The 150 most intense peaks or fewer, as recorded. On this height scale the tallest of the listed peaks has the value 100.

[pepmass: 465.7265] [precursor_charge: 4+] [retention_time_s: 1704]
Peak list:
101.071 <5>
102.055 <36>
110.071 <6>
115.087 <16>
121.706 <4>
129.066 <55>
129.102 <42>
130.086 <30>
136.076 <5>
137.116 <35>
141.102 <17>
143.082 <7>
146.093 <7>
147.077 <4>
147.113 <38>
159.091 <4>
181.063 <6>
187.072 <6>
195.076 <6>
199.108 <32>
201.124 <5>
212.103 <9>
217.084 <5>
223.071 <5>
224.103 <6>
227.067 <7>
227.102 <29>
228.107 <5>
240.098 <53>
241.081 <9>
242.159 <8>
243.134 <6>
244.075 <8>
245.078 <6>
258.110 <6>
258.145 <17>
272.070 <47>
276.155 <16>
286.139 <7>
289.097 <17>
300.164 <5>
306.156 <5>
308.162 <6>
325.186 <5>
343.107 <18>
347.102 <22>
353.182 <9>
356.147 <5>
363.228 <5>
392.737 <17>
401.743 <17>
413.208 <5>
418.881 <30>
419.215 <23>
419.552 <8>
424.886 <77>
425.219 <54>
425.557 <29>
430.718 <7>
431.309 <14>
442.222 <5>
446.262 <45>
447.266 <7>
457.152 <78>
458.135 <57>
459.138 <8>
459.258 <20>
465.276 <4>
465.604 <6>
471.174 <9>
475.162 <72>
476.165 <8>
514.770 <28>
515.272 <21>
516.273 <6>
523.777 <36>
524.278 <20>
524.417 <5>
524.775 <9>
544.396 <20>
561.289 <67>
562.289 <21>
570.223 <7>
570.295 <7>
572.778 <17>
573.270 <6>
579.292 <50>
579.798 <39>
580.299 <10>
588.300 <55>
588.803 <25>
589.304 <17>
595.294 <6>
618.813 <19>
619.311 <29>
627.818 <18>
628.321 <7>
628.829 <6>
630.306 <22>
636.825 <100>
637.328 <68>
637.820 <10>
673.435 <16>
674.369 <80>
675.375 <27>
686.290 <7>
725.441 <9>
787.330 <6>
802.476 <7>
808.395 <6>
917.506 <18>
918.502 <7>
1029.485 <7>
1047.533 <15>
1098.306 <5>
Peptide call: QC(+57.02)ADLPEEDEELRKK (secure)
Mods: carbamidomethylation on C2
Molecular formula: C76H126N22O30S
Monoisotopic mass: 1858.8731 Da
Precursor error: +2.0 ppm
Explained intensity: 61%
Bonds covered: 11 of 14
Observed mass: 1858.877 Da
Order not fixed by the main ion series: Q1-C2, A3-D4, R13-K14
Fragment ions:
- a1, 101.071
- imm(E), 102.055
- y1-H2O, 129.102
- y1-NH3, 130.086
- y1, 147.113
- internal-AD, 187.072
- internal-PE-CO, 199.108
- internal-ED-CO, 217.084
- internal-ED-H2O, 227.067
- internal-PE, 227.102
- internal-PE iso1, 228.107
- internal-EL, 243.134
- internal-ED, 245.078
- b2-NH3, 272.070
- b2, 289.097
- b3-NH3, 343.107
- internal-C(+57.02)AD, 347.102
- internal-PEE, 356.147
- y6-H2O 2+, 392.737
- y6 2+, 401.743
- y10 3+, 424.886
- y10 3+ iso1, 425.219
- y10 3+ iso2, 425.557
- y3, 431.309
- b4-H2O, 457.152
- b4-NH3, 458.135
- b4-NH3 iso1, 459.138
- y7 2+, 459.258
- internal-PEED, 471.174
- b4, 475.162
- b4 iso1, 476.165
- y8-H2O 2+, 514.770
- y8-H2O 2+ iso1, 515.272
- y8 2+, 523.777
- y8 2+ iso1, 524.278
- y8 2+ iso2, 524.775
- y4, 544.396
- y9-H2O 2+, 579.292
- y9-H2O 2+ iso1, 579.798
- y9-H2O 2+ iso2, 580.299
- y9 2+, 588.300
- y9 2+ iso1, 588.803
- y9 2+ iso2, 589.304
- y10-H2O 2+, 627.818
- y10-H2O 2+ iso1, 628.321
- y10 2+, 636.825
- y10 2+ iso1, 637.328
- y5, 673.435
- y6, 802.476
- y7, 917.506
- y7 iso1, 918.502

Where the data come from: This sample is of Homo sapiens origin. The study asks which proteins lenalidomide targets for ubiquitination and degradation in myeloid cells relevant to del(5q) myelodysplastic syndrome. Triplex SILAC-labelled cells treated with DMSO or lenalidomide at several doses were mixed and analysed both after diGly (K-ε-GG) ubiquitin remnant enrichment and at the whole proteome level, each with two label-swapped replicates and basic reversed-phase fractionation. Sample details: extract: whole proteome; method: triplex SILAC (light/medium/heavy), basic reversed-phase fractionation, Q Exactive; silac mix: light DMSO, medium lenalidomide 1 uM, heavy lenalidomide 10 uM; fraction: 04. The protease used was trypsin. Note that fragmentation was by HCD.